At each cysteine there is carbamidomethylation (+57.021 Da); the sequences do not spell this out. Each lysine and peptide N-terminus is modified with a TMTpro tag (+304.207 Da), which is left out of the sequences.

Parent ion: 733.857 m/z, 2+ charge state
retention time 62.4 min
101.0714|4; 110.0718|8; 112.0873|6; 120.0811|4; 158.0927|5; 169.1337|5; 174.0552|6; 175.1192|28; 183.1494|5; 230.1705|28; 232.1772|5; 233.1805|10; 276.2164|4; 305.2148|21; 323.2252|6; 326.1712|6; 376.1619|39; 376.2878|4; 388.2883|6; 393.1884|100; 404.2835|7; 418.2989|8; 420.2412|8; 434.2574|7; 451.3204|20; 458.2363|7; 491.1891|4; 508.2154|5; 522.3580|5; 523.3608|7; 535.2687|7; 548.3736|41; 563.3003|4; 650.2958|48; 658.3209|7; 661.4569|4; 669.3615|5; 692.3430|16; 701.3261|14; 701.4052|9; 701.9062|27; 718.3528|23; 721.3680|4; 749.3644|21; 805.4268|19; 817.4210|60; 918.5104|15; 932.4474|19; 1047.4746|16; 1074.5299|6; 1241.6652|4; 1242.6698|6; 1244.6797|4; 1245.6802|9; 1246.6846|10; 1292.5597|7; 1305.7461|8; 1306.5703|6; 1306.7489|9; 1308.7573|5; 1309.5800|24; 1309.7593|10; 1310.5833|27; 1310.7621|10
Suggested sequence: DDDVPLDW[Dioxidation]R [0.90]
Modifications: dioxidation on W8; Chemical formula: C57[13C]7H96N14[15N]2O23; Matched intensity: 50%; Bonds covered: 7 of 8; Protein's organism: Homo sapiens; Neutral mass: 1465.699 Da; Order taken from the database: P5-L6
Explained peaks:
* 393.1884 = y2
* 817.4210 = y6
* 650.2958 = b3
* 376.1619 = y2-NH3
* 175.1192 = y1
* 718.3528 = y5
* 749.3644 = b4
* 305.2148 = intact tag
* 932.4474 = y7
* 1047.4746 = y8
* 701.3261 = y5-NH3
* 420.2412 = b1
* 535.2687 = b2
* 1074.5299 = b7
* 326.1712 = int. PLD
* 112.0873 = immonium R-NH3
* 508.2154 = y3
* 158.0927 = y1-NH3
* 721.3680 = a4
* 491.1891 = y3-NH3

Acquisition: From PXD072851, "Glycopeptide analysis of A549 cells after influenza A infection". Sample conditions: organism: Homo sapiens; influenza A virus; strain: A549; material: cells; fraction: F13. Proteolysis: trypsin. Fragmentation mode: HCD.